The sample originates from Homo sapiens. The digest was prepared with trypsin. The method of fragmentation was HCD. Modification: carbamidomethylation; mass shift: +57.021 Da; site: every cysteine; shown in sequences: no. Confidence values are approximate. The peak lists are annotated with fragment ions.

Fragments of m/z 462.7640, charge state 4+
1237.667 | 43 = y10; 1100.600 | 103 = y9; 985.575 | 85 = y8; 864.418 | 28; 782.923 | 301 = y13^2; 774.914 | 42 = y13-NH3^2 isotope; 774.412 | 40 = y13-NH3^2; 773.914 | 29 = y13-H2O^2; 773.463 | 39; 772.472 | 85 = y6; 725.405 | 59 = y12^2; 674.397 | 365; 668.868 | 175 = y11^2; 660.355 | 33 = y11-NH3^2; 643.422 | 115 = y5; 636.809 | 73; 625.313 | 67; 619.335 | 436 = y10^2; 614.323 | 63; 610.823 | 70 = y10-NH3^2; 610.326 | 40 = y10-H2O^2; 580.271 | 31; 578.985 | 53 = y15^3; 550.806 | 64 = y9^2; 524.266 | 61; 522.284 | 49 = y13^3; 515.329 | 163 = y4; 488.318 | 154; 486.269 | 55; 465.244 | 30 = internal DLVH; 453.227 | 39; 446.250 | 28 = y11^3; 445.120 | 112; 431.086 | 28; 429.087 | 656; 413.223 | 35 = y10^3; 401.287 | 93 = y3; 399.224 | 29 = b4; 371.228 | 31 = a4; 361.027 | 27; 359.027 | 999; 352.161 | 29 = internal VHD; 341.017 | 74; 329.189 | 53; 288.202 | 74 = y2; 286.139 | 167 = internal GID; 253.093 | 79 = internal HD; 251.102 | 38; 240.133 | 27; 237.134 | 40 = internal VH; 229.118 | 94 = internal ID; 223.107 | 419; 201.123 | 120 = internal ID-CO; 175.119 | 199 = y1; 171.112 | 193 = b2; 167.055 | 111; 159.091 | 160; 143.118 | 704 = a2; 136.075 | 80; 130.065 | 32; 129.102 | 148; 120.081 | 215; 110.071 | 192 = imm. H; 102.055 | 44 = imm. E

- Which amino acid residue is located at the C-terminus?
  The residue is arginine (R).

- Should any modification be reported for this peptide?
  No, none to report.

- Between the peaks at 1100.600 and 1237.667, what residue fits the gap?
  Observed difference: 137.067. Matching residue: histidine (H). Residue mass: 137.059.

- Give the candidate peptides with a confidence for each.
  IGIDLVHDNVEKNLIR
Probability: 99%

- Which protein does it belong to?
  Tektin-5 (TEKT5, Q96M29), residues 201 to 216.

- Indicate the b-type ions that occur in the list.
  b2 and b4.

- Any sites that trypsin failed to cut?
  Missed cleavage count: 1; located after K12.

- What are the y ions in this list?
  y1, y2, y3, y4, y5, y6, y8, y9, y10, y11, y12, y13 and y15.